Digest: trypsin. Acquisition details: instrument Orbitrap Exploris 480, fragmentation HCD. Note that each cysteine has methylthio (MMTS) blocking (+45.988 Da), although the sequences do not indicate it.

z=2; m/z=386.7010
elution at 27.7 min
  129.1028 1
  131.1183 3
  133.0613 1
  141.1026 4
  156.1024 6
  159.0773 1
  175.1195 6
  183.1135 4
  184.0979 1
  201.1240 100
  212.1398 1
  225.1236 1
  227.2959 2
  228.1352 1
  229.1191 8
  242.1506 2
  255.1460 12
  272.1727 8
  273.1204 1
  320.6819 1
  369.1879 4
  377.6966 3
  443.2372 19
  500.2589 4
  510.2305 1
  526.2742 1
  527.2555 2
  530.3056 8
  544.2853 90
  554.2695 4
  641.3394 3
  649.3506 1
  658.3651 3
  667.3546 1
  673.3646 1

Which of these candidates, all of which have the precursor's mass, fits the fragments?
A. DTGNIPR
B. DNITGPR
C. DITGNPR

It's C: DITGNPR.

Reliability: 95%
Interpreted peaks: 175.1195 y1, 272.1727 y2, 443.2372 y4, 544.2853 y5, 229.1191 b2, 255.1460 y2-17, 369.1879 y3-17, 526.2742 y5-18, 527.2555 y5-17, 201.1240 a2, 377.6966 parent-18^2+, 159.0773 internal TG, 273.1204 internal TGN